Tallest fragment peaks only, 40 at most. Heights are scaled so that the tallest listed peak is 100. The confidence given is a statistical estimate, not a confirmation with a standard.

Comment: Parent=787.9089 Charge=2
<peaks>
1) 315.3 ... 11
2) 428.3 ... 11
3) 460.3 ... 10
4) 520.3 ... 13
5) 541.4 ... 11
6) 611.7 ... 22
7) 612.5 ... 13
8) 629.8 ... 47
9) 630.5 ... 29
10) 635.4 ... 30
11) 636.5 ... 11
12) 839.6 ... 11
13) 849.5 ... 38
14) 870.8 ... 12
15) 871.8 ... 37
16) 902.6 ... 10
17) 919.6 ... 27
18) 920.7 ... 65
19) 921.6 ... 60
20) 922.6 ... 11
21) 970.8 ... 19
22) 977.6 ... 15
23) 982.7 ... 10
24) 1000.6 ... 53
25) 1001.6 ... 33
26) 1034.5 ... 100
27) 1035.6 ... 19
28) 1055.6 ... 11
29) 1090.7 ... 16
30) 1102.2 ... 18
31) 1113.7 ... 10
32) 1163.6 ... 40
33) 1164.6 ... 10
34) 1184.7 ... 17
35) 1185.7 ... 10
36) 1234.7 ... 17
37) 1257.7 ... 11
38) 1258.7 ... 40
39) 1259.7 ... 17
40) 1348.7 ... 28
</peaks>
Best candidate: IINAEGQLTDELMK
Certainty: very high
Could also be: none in contention
Chemical formula: C67H115N17O24S
Error: +0.7 ppm
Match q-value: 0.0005
Source protein: Putative flavoprotein (Bd1997, Q6MLL1)
Position in protein: 146-159
Neutral mass: 1573.803 Da
Residues the ladder does not order: L12-K14
Peak assignments: {"1034.5": "y9", "1163.6": "y10", "849.5": "y7", "635.4": "y5", "1348.7": "y12", "1035.6": "y9 isotope", "1234.7": "y11", "1184.7": "b11", "977.6": "y8", "520.3": "y4", "541.4": "b5", "636.5": "y5 isotope", "1055.6": "b10", "839.6": "b8", "1164.6": "y10 isotope", "1185.7": "b11 isotope"}

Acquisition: Conditions of this sample: organism: Bdellovibrio bacteriovorus; material: cells; extract: sucrose gradient top fraction (soluble cytosolic proteins); method: LTQ Orbitrap Velos, CID, 120 min stepped gradient. Digestion of the proteins employed trypsin. Tandem mass spectra were obtained by CID. Fragment tolerance: 0.5 m/z.